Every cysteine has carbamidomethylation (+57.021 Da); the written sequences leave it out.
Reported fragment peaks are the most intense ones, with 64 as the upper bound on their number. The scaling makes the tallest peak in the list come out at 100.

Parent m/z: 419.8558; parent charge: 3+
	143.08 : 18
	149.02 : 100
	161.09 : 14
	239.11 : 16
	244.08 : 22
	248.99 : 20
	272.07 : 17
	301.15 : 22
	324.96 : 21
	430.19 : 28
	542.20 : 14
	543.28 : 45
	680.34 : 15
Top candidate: QCTSTHLEN[Ammonia-loss]GK
Match confidence: 0.40
Could also be: n/a
Neutral mass: 1256.546 Da
Assigned peaks:
- 543.28: y5
- 430.19: y4
- 301.15: y3
- 272.07: b2-NH3
- 680.34: y6

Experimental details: Sample organism: Equus caballus. The peptides result from digestion with trypsin. Spectra from Q Exactive.